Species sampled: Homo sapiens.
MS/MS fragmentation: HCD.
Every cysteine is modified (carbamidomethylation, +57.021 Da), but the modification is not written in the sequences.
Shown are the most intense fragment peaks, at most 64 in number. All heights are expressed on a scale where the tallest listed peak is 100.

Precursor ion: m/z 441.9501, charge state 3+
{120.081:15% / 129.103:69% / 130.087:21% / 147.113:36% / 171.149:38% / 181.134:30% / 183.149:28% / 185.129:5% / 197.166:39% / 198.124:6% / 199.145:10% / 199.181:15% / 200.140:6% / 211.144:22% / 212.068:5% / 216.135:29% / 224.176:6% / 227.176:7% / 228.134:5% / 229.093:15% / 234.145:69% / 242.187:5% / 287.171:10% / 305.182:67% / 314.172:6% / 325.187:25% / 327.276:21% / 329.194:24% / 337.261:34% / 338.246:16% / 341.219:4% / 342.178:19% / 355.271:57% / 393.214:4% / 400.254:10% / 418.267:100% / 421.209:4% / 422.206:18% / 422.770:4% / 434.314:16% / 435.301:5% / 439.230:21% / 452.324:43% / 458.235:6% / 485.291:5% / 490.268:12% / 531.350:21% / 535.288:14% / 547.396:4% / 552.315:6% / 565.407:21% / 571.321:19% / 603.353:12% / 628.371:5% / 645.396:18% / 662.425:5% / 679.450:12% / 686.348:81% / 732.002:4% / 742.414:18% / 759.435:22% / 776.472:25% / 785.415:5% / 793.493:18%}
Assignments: y1 at 147.113 | y2 at 234.145 | y3 at 305.182 | y4 at 418.267 | y5 at 531.350 | y6 at 645.396 | y7 at 759.435 | y9^2 at 485.291 | b2 at 242.187 | b3 at 355.271 | b4 at 452.324 | b5 at 565.407 | b6 at 679.450 | b7 at 793.493 | y1-18 at 129.103 | y1-17 at 130.087 | y2-18 at 216.135 | y3-18 at 287.171 | y4-18 at 400.254 | y6-17 at 628.371 | y7-17 at 742.414 | b2-18 at 224.176 | b3-18 at 337.261 | b3-17 at 338.246 | b4-18 at 434.314 | b4-17 at 435.301 | b5-18 at 547.396 | b6-17 at 662.425 | b7-17 at 776.472 | a3 at 327.276 | int. LP-28 at 183.149 | int. LA at 185.129 | int. IL-28 at 199.181 | int. LN-28 at 200.140 | int. LP at 211.144 | int. IL at 227.176 | int. LN at 228.134 | int. NN at 229.093 | int. PLN at 325.187 | int. NLL at 341.219 | int. LNN at 342.178 | int. PLNN at 439.230 | int. PLNNL at 552.315
First choice: KILPLNNLLASK (confidence 0.99)
Mods: none
Monoisotopic mass: 1322.8286 Da
Intensity explained: 73%
Precursor neutral mass: 1322.828 Da